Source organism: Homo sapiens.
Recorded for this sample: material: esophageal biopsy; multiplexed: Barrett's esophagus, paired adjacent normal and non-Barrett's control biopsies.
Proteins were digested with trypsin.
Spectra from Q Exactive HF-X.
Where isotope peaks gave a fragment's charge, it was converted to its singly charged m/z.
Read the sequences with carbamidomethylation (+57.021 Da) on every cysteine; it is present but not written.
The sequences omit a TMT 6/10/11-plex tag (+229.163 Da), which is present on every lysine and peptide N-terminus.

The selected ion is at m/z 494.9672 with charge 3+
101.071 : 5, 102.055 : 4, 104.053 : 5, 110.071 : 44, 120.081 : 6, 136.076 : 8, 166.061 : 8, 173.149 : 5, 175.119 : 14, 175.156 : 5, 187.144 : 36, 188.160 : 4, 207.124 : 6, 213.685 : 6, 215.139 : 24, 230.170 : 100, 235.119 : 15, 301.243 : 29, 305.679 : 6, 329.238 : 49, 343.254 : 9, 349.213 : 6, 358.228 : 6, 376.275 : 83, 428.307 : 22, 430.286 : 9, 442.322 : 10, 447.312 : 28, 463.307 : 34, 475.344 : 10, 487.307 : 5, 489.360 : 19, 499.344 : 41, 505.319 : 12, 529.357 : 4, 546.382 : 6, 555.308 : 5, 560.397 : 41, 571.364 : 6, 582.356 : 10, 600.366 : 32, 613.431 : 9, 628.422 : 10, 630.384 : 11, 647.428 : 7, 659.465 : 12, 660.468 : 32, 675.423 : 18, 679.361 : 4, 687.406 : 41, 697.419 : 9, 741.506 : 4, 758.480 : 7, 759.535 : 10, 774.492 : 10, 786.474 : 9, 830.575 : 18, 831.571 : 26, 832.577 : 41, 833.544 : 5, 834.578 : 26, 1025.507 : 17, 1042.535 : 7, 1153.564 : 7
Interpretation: VIGMGVPHSK, probability 99%
Modifications: only the fixed ones
Formula: C61[13C]8H117N15[15N]2O16S
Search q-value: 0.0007
From protein: Mitochondrial outer membrane protein SLC25A46 (SLC25A46, Q96AG3)
Species: Homo sapiens
Neutral mass: 1481.880 Da
Order taken from the database: none
Annotation:
230.17  intact tag
376.28  y(1)
329.24  b(1)
110.07  imm. H
687.41  b(5)
499.34  b(3)
463.31  y(2)
600.37  y(3)
301.24  a(1)
630.38  b(4)
582.36  y(3)-H2O
442.32  b(2)
697.42  y(4)
786.47  b(6)
758.48  a(6)
349.21  y(4)++
104.05  imm. M